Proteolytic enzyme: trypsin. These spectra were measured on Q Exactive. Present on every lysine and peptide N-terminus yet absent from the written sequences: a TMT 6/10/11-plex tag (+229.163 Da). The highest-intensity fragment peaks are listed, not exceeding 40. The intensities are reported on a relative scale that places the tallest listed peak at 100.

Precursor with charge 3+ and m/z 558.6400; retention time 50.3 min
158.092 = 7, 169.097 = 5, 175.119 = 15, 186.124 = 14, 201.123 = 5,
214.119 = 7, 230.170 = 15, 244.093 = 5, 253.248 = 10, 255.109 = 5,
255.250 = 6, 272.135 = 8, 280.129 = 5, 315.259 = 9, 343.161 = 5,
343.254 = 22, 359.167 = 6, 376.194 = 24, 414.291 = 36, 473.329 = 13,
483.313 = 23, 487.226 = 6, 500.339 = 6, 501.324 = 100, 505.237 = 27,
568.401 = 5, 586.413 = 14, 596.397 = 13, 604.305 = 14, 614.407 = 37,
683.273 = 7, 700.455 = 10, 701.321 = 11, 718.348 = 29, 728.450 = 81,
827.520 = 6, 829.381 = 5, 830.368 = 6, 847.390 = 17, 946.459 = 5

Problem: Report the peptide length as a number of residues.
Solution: Peptide length = 13 residues.

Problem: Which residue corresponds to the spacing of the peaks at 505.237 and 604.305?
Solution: Taking the difference yields 99.068, in agreement with valine (V), residue mass 99.068.

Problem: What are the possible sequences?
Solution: LASINVENVESNR
Estimated confidence: almost certain, 99%
Could also be: none in contention

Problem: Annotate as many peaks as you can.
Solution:
175.12,y(1) +R
376.19,y(3) +SN
505.24,y(4) +E
604.31,y(5) +V
718.35,y(6) +N
847.39,y(7) +E
946.46,y(8) +V
343.25,b(1) +L
414.29,b(2) +A
501.32,b(3) +S
614.41,b(4) +I
728.45,b(5) +N
827.52,b(6) +V
158.09,y(1)-NH3
272.14,y(2)-NH3
359.17,y(3)-NH3
487.23,y(4)-H2O
701.32,y(6)-NH3
829.38,y(7)-H2O
830.37,y(7)-NH3
483.31,b(3)-H2O
596.40,b(4)-H2O
315.26,a(1)
473.33,a(3)
586.41,a(4)
700.46,a(5)
186.12,internal-NV-CO
201.12,internal-SI
214.12,internal-NV
244.09,internal-EN
343.16,internal-NVE
230.17,intact tag

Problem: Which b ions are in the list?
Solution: b1, b2, b3, b4, b5 and b6.

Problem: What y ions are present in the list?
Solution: y1, y3, y4, y5, y6, y7 and y8.

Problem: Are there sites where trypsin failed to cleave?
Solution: Count: 0.